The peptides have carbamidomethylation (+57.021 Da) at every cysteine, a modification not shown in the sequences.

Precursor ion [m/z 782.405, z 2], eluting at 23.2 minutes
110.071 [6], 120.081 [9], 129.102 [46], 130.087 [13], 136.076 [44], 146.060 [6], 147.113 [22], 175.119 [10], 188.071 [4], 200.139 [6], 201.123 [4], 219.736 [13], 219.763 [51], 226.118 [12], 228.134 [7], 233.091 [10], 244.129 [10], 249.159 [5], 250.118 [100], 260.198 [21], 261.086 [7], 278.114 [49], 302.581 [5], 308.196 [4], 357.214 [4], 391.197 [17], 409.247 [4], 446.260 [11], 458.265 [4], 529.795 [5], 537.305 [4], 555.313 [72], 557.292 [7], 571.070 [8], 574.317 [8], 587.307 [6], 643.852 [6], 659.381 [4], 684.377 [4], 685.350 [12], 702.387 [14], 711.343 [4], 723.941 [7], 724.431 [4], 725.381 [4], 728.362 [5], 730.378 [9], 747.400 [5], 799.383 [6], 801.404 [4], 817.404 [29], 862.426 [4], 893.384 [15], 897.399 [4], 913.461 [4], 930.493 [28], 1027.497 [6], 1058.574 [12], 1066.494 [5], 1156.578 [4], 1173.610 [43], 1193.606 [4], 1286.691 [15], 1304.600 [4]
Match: NYIDKLDQQGELK (high, 99%)
Mods: none | Formula: C68H110N18O24 | Matched intensity: 65% | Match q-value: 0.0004 | Protein match: Rhoptry-associated leucine zipper-like protein 1 (PF3D7_0722200, Q8IBN1) | Taxon: Plasmodium falciparum | Residues whose order the peaks leave open: G10-E11
Fragment ions:
129.102 y1-18
130.087 y1-17
136.076 Imm-Y
147.113 y1
244.129 internal-DK
250.118 a2
260.198 y2
261.086 b2-17
278.114 b2
357.214 internal-IDK
391.197 b3
446.260 y4
529.795 y9^2
557.292 y5-17
574.317 y5
587.307 y10^2
643.852 y11^2
684.377 y6-18
685.350 y6-17
702.387 y6
725.381 y12^2
730.378 b6-17
747.400 b6
799.383 y7-18
817.404 y7
862.426 b7
913.461 y8-17
930.493 y8
1058.574 y9
1156.578 y10-17
1173.610 y10
1286.691 y11
1304.600 b11

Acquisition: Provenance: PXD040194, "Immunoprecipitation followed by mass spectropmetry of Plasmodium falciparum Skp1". Species of origin: Plasmodium falciparum 3D7. The peptides come from proteins digested with trypsin. Fragmentation by HCD; spectra measured on Q Exactive HF.